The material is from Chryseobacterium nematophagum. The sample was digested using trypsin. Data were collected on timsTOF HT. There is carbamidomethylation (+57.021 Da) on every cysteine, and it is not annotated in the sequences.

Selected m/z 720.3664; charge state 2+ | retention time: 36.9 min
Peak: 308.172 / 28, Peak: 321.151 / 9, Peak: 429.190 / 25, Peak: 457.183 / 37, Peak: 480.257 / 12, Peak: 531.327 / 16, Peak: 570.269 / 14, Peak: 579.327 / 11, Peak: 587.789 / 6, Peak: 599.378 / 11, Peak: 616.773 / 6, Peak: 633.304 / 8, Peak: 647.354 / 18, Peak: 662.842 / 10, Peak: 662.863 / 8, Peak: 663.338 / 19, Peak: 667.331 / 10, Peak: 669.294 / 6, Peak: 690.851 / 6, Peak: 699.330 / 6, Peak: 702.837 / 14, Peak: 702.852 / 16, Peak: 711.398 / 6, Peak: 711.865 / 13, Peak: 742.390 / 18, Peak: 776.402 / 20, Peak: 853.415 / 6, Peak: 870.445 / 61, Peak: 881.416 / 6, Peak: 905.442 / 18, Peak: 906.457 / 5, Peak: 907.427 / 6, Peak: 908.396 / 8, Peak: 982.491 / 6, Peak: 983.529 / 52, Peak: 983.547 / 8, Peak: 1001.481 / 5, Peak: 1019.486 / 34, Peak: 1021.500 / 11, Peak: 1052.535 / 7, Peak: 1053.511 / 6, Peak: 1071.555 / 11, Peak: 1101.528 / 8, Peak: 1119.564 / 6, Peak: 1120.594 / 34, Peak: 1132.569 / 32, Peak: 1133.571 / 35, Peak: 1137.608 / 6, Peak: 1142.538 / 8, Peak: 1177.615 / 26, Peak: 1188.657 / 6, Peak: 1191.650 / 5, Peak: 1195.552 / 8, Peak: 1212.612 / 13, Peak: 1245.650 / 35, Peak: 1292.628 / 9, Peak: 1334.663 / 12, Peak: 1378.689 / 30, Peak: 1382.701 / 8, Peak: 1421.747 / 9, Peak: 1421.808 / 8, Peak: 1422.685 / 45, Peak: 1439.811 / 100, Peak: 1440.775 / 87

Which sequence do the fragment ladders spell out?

The precursor, m/z 720.3664 with charge state 2+, has neutral mass 1438.718 Da.

We read the y series from the C-terminus, starting from water plus a proton (19.018):
y ion 647.354: +628.336 = a stretch that the mass alone does not identify
y ion 776.402: +129.048 = E
y ion 905.442: +129.040 = E
y ion 1019.486: +114.044 = N
y ion 1132.569: +113.083 = L/I
y ion 1245.650: +113.081 = L/I
y ion 1382.701: +137.051 = H
Final y -> MH+: 57.02 = G

Stepping through the b ions from the N-terminus, beginning from a proton (1.007):
b ion 308.172: +307.165 = a stretch that the mass alone does not identify
b ion 908.396: +600.224 = a stretch that the mass alone does not identify
MH+ less water exceeds the last b ion by 513.32, corresponding to a stretch that the mass alone does not identify

From b 908.396, y 647.354 and the neutral mass: 115.02 = D

Combined: GHLLNEED[513.32]. These steps give only the mass of each gap. L is written for L/I.

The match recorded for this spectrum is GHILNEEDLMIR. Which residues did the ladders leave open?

LMIR weighs 513.310, for the gap of 513.32.
Whole peptide: calculated 1438.724 Da, measured 1438.718.

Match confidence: high, 99%
Peaks accounted for: 647.354 y(5), 776.402 y(6) +E, 905.442 y(7) +E, 1019.486 y(8) +N, 1132.569 y(9) +L, 1245.650 y(10) +I, 1382.701 y(11) +H, 308.172 b(3) +GHI, 908.396 b(8), 1021.500 b(9) +L, 633.304 b(11)^2 +MI, 1001.481 y(8)-18, 711.865 p-17^2, 1133.571 y(9) 13C